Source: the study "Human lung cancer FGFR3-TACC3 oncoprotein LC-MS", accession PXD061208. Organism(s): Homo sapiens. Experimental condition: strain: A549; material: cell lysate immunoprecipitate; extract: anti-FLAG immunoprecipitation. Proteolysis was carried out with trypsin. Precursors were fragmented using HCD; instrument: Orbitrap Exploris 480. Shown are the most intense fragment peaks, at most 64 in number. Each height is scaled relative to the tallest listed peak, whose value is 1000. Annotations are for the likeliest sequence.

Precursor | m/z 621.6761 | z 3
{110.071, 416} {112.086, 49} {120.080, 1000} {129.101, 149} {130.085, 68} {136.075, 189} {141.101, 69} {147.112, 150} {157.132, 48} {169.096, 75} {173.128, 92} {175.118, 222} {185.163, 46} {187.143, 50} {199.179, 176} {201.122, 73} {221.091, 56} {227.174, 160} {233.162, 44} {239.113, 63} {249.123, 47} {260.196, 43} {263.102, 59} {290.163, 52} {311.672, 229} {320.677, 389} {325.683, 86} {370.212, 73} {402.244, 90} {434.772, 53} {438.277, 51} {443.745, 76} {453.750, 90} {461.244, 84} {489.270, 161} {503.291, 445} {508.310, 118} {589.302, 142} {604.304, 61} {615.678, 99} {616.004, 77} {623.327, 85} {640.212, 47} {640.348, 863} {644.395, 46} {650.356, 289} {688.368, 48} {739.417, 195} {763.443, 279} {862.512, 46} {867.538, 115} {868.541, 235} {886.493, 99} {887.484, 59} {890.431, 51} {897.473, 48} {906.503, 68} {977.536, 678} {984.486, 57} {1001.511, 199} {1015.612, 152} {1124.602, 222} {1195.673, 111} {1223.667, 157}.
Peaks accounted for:
- imm(H), 110.071
- imm(R-NH3), 112.086
- imm(F), 120.080
- a2, 141.101
- b2, 169.096
- y1, 175.118
- internal HT, 239.113
- internal N(deam)F, 263.102
- y5-H2O++, 311.672
- y5++, 320.677
- b6++, 325.683
- y6++, 370.212
- y3, 402.244
- b4, 438.277
- y7++, 443.745
- b9++, 489.270
- y4, 503.291
- prec-H2O+++, 615.678
- prec-NH3+++, 616.004
- y5-NH3, 623.327
- y5, 640.348
- b6, 650.356
- y6, 739.417
- b7, 763.443
- b8, 862.512
- y15-H2O++, 887.484
- b9, 977.536
- y8-NH3, 984.486
- y8, 1001.511
- b10, 1124.602
- a11, 1195.673
- b11, 1223.667
Proposed sequence: APIRPDIVN(deam)FVHTNLR (prob. 99%)
Modified residues: deamidation on N9
Molecular formula: C84H135N25O23
Error: -5.3 ppm
Share of listed intensity explained: 71%
Backbone bonds with an ion: 11 of 15
From protein: Large ribosomal subunit protein uL4 (RPL4, P36578)
Location: 30-45
Taxon: Homo sapiens
Residues whose order the peaks leave open: A1-P2, I3-R4, P5-D6, N14-L15